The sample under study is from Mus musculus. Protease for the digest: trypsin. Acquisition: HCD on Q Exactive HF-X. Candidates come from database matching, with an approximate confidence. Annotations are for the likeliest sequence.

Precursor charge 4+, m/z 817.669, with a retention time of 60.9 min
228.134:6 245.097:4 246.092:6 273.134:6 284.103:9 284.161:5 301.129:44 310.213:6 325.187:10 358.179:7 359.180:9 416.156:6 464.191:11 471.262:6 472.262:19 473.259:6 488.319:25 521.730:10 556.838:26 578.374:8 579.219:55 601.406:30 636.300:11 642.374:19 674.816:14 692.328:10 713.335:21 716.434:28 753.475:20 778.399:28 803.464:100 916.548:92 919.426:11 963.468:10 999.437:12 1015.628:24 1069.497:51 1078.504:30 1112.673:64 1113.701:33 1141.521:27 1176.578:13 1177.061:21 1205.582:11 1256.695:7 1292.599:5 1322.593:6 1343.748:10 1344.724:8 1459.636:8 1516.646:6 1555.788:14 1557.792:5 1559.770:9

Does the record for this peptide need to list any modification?
No, none to report.

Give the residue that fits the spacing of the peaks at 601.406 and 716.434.
The spacing comes out at 115.028. That corresponds to aspartate (D), residue mass 115.027.

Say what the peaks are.
273.134  a_2
284.161  internal SPV
301.129  b_2
310.213  internal PVI
416.156  internal HYD
464.191  b_3
488.319  y_4
556.838  y_10(2+)
579.219  b_4
601.406  y_5
716.434  y_6
803.464  y_7
916.548  y_8
999.437  b_8
1015.628  y_9
1069.497  b_20-18(2+)
1078.504  b_20(2+)
1112.673  y_10
1176.578  b_22(2+)
1322.593  b_11
1343.748  y_13
1459.636  b_12
1516.646  b_13

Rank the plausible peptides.
YHYDPHSVHSVHGPPTLSGSPVISDISLIR, probability 0.99

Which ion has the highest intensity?
That's y_7 at m/z 803.464, in other words the last 7 residues (SDISLIR), charge 1+.

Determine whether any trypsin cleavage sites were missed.
The peptide contains none.